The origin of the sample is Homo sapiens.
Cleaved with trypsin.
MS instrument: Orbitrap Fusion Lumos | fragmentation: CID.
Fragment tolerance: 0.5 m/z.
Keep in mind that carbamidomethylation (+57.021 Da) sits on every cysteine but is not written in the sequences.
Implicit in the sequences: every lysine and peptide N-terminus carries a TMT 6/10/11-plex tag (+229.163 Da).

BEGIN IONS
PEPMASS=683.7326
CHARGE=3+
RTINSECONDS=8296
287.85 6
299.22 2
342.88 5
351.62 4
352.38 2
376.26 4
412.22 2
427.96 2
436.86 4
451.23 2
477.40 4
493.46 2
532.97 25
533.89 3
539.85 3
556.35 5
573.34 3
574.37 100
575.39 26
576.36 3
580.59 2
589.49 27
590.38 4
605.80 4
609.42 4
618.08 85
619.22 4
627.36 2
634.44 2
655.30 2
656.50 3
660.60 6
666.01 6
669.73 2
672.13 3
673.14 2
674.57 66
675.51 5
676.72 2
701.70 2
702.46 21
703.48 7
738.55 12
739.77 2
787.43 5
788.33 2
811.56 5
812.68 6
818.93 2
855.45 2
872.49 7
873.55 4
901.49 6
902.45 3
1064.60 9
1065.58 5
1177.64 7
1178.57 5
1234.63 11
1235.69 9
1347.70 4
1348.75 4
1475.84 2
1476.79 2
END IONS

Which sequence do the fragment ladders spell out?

Since the precursor at m/z 683.7326 has charge 3+, its neutral mass is 2048.176 Da.

y series from the C-terminal end, starting value H2O + H+ (19.018):
y1 376.26: +357.24 = K(+229.16)
y2 477.40: +101.14 = T
y3 574.37: +96.97 = P
y4 702.46: +128.09 = Q
y6 872.49: +170.03 = perhaps A + V, or G + L/I (order unknown)
Remainder from the last y ion to MH+: 1176.69 = unidentified residues

b fragments, read from the N-terminus, starting with one proton (1.007):
b 787.43: +786.42 = unidentified residues
b 901.49: +114.06 = N
b 1064.60: +163.11 = Y
b 1177.64: +113.04 = L/I
b 1234.63: +56.99 = G
b 1347.70: +113.07 = L/I
b 1475.84: +128.14 = Q
MH+ less water exceeds the last b ion by 555.33, corresponding to unidentified residues

Result: [786.42]NYLGLQPTK, incomplete where a mass is shown. Any L could be I.

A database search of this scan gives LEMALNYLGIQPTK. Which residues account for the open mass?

786.42: [TMT6plex]-LEMAL, 786.451 by calculation
Peptide mass: 2048.175 Da (calculated).

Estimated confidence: 99%
Identified fragments: [(287.85, "y3++"), (376.26, "y1"), (436.86, "y6++"), (477.40, "y2"), (532.97, "b7++"), (556.35, "y3-H2O"), (574.37, "y3"), (575.39, "y3 isotope"), (589.49, "b8++"), (618.08, "b9++"), (674.57, "b10++"), (702.46, "y4"), (703.48, "y4 isotope"), (738.55, "b11++"), (787.43, "b5"), (788.33, "b5 isotope"), (872.49, "y6"), (873.55, "y6 isotope"), (901.49, "b6"), (902.45, "b6 isotope"), (1064.60, "b7"), (1065.58, "b7 isotope"), (1177.64, "b8"), (1178.57, "b8 isotope"), (1234.63, "b9"), (1235.69, "b9 isotope"), (1347.70, "b10"), (1475.84, "b11"), (1476.79, "b11 isotope")]